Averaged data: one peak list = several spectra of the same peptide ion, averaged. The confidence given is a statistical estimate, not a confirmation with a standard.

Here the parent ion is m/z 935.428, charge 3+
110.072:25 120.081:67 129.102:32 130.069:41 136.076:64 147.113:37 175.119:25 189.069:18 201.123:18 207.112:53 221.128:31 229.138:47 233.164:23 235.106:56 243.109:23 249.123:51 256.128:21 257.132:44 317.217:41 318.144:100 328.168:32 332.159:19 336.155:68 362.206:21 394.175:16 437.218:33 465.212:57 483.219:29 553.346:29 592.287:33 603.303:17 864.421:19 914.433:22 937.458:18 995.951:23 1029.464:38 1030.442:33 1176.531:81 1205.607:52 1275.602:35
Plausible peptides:
1. AYTFIW[+15.9949]GM[+15.9949]VGENQVFDDMDHVAVK - 0.90
Modifications: oxidation on W6 and oxidation on M8
Monoisotopic mass: 2803.2622 Da
Matched intensity: 64%
Bonds covered: 10 of 23
Ion assignments: 147.113: y1 +K, 317.217: y3 +AV, 553.346: y5 +HV, 914.433: y8 +DMD, 1029.464: y9 +D, 1176.531: y10 +F, 1275.602: y11 +V, 235.106: b2 +AY, 336.155: b3 +T, 483.219: b4 +F, 129.102: y1-18, 318.144: b3-18, 465.212: b4-18, 207.112: a2, 221.128: internal-TF-28, 243.109: internal-NQ, 249.123: internal-TF, 362.206: internal-TFI, 110.072: imm. H, 120.081: imm. F, 136.076: imm. Y

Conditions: Source organism: Escherichia coli. Fragmentation method: HCD.